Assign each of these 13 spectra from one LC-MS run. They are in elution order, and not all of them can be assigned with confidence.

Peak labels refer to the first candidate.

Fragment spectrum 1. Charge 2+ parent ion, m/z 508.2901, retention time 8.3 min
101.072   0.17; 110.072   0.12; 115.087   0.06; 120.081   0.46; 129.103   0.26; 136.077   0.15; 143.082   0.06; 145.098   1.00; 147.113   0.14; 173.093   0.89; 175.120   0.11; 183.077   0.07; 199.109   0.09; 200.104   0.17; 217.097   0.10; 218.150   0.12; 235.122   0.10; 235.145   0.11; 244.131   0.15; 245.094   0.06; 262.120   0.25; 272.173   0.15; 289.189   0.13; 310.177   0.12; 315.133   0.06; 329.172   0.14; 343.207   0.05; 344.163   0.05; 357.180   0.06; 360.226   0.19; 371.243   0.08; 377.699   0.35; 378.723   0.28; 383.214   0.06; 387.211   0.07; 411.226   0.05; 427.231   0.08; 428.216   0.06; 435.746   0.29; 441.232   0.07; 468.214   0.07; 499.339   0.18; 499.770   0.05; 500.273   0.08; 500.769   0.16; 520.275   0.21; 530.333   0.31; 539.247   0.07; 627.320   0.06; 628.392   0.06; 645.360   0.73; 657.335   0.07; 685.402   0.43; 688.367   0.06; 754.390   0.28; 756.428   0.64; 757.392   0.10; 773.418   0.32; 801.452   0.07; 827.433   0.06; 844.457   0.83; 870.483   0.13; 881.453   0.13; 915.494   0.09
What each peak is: -
Sequence: no reliable match

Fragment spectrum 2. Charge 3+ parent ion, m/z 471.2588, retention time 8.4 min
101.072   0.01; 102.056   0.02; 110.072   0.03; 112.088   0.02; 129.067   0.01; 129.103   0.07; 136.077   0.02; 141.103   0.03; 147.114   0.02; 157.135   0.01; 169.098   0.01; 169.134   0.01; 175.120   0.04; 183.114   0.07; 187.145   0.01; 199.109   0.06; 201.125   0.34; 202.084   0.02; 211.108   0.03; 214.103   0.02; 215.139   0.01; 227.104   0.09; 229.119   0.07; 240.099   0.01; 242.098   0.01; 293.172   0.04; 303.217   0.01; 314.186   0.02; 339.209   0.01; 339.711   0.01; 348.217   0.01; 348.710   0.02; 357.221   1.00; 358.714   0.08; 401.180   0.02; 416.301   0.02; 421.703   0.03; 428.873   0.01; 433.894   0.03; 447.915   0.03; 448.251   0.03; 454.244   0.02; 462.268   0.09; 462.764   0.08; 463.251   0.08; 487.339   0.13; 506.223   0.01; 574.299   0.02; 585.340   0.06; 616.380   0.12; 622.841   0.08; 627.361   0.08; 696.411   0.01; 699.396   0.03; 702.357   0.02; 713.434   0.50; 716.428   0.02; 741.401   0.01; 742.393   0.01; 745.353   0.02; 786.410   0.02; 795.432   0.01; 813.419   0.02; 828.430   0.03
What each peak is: -
Sequence: no reliable match

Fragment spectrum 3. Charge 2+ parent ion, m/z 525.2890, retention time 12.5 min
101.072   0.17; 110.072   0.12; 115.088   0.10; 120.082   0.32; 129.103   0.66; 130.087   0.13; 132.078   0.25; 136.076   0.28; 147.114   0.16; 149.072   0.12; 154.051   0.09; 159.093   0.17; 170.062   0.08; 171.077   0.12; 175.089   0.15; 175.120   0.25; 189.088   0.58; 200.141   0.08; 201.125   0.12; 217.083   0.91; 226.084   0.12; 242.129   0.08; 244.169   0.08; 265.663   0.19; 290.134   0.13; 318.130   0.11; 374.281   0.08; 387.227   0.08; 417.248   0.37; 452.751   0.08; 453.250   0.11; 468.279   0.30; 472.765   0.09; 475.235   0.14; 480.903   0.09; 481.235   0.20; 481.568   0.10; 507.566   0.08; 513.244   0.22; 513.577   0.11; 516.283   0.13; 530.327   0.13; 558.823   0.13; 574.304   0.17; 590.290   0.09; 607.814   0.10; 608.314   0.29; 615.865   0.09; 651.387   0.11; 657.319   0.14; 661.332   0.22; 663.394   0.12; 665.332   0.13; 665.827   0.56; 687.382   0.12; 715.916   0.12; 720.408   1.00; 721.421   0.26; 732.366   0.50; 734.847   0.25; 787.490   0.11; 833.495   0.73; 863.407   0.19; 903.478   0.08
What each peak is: -
Sequence: no confident match

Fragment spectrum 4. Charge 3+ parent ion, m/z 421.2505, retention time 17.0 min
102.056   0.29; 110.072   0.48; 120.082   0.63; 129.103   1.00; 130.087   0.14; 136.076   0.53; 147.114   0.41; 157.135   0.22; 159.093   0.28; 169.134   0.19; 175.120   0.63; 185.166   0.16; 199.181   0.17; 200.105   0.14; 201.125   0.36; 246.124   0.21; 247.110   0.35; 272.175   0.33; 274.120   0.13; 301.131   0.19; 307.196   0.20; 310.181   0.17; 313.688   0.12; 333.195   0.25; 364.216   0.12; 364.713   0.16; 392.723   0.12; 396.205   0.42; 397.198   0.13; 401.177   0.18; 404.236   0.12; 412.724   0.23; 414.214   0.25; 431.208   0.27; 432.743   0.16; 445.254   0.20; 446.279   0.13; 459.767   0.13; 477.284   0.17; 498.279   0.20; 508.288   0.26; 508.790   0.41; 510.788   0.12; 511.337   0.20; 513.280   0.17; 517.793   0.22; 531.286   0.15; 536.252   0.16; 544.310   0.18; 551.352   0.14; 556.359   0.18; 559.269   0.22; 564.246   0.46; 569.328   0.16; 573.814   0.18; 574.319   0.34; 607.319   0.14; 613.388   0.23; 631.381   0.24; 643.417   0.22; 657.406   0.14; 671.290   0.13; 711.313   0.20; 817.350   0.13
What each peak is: -
Sequence: unassigned

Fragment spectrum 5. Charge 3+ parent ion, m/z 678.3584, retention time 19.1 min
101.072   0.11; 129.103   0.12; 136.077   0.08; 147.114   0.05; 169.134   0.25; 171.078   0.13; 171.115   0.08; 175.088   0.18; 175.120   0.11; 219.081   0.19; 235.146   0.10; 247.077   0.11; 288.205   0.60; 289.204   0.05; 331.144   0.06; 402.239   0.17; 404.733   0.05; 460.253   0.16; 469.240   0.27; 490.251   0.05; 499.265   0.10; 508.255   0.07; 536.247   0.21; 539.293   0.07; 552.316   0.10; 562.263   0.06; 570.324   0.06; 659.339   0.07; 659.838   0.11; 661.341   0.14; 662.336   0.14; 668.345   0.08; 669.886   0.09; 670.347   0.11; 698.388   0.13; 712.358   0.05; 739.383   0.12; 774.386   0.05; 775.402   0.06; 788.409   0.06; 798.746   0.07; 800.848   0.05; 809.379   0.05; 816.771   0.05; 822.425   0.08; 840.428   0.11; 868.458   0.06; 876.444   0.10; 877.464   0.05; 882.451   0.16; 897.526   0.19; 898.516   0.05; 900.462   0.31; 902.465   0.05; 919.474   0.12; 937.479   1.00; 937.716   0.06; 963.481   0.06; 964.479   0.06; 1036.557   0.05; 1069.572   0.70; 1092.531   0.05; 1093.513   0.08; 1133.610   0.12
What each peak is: -
Sequence: unknown

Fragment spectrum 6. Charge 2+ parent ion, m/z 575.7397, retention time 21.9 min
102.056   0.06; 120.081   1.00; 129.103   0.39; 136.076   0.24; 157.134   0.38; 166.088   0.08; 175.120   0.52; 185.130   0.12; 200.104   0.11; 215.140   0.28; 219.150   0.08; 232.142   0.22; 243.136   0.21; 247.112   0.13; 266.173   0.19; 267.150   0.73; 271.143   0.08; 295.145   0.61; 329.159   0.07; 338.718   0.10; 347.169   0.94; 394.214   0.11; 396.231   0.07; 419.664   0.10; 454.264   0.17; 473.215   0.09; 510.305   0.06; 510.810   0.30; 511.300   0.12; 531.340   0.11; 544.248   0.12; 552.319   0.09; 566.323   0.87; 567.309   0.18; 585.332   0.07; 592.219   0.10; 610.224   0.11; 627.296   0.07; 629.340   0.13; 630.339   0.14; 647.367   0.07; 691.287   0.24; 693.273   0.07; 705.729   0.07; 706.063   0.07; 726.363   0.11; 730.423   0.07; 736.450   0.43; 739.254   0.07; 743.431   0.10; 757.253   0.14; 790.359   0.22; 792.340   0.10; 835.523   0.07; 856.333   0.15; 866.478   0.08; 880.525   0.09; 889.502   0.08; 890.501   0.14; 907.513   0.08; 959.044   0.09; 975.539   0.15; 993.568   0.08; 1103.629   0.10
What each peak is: -
Sequence: not identified

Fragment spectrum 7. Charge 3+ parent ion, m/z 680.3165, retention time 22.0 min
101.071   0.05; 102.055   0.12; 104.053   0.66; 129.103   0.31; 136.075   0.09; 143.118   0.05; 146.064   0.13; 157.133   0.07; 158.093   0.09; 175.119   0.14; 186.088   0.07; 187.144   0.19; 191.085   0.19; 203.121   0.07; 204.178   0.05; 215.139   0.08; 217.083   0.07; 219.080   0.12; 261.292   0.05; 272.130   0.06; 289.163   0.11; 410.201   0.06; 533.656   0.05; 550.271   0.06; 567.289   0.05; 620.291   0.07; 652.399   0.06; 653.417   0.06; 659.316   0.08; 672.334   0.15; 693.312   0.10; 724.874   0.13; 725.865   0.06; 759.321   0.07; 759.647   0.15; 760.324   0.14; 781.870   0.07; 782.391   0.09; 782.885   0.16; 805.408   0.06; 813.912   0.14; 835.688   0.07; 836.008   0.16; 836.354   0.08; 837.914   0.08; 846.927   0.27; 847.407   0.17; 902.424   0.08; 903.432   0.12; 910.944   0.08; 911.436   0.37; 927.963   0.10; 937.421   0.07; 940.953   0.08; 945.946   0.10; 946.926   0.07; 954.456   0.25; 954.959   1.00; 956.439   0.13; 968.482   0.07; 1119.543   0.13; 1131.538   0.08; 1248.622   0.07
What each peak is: -
Sequence: no reliable match

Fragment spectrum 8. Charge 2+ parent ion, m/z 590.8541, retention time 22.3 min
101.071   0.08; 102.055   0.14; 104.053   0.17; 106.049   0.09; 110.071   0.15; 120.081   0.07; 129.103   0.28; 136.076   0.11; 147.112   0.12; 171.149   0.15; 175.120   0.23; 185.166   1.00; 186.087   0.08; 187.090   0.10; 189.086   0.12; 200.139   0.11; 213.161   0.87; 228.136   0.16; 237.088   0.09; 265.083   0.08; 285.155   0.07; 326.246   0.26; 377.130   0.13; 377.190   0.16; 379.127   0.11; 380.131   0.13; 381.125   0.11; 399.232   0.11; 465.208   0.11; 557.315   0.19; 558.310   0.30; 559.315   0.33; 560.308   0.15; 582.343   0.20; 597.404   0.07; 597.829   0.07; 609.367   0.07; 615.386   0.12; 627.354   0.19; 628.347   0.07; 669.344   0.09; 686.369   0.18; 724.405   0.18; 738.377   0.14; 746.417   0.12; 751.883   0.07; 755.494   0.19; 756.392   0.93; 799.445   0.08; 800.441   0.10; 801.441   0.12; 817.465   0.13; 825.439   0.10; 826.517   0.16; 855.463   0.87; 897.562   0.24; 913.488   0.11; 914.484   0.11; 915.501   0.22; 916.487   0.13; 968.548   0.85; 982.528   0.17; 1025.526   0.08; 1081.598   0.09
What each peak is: -
Sequence: unknown

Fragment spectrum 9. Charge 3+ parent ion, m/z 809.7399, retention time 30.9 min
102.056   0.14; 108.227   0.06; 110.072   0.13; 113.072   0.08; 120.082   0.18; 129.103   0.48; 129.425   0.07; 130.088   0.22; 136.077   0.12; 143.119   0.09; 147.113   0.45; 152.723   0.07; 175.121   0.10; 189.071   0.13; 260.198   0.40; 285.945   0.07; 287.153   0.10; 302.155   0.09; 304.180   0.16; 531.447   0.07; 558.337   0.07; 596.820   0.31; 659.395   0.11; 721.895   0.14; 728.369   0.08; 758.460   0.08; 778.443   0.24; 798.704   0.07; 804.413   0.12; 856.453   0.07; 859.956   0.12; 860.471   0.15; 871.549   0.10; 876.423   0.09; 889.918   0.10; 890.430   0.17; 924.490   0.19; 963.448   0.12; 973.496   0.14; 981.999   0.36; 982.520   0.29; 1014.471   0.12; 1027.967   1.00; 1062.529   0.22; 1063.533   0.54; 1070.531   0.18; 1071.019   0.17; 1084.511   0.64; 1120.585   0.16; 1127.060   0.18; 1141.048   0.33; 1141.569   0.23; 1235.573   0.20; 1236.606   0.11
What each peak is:
mz,ion
1063.533,y18++
981.999,y17++
778.443,y14++
924.490,y16++
1127.060,b20++
973.496,y17-NH3++
102.056,imm(E)
721.895,y13++
189.071,b2
136.077,imm(Y)
859.956,y15++
659.395,y6
175.121,y1
871.549,y8
876.423,b15-NH3++
302.155,b3
758.460,y7
558.337,y5
Sequence: GMIYDEYINREGDIVTGVVQR
Match confidence: near certain

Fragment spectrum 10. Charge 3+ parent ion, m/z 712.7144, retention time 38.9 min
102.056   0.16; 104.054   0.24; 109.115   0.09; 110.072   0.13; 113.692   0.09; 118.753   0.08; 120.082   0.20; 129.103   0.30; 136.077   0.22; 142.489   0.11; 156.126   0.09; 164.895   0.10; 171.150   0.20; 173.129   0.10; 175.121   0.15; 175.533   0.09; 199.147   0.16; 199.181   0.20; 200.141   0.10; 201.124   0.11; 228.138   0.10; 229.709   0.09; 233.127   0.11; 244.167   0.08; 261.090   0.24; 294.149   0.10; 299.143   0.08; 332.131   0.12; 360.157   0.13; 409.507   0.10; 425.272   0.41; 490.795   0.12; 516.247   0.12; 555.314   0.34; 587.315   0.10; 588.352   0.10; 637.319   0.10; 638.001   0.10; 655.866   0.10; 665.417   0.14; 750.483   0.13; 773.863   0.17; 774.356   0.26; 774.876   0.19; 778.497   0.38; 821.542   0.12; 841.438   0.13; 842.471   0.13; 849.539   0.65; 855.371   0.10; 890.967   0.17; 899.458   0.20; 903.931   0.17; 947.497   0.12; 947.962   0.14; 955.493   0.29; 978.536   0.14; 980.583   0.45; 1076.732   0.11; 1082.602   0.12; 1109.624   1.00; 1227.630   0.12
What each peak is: -
Sequence: unidentified

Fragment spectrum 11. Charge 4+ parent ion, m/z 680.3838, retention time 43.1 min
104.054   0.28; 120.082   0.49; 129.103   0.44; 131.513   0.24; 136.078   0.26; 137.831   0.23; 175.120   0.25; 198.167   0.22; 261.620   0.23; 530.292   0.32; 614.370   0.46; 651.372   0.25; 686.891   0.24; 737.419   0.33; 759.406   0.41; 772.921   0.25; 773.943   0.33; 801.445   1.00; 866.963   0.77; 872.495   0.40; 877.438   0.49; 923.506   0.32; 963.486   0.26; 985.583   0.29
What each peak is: -
Sequence: not identified

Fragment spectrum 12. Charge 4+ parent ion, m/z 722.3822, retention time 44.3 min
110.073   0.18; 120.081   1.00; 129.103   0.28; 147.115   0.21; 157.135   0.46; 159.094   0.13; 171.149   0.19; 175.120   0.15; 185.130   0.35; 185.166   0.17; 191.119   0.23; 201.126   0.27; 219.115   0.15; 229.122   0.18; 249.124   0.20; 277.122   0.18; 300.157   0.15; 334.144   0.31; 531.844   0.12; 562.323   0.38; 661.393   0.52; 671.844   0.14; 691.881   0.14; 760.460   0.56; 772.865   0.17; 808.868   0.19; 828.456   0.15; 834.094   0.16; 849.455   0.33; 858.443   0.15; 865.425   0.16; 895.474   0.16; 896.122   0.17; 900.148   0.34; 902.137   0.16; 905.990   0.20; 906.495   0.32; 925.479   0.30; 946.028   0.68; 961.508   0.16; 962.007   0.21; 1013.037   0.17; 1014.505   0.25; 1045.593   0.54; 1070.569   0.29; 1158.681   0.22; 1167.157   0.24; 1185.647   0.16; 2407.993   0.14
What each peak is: -
Sequence: not identified

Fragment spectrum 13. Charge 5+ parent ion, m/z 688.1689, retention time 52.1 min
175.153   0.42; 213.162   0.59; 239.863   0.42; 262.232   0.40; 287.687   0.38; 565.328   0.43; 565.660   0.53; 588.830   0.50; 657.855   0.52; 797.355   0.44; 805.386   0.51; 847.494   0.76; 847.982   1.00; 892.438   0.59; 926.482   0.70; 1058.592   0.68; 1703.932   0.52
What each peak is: -
Sequence: no peptide assigned

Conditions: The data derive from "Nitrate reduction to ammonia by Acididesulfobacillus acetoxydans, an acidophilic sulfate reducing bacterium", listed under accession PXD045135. Organism: Acididesulfobacillus acetoxydans. The sample: strain: DSM 29876; material: cells; medium: anoxic basal medium with glycerol and yeast extract; time: mid-exponential phase; treatment: nitrate as electron acceptor (20 mM nitrate). Enzymatic digestion was performed using trypsin. The instrument was Orbitrap Exploris 480, and the fragmentation method was HCD.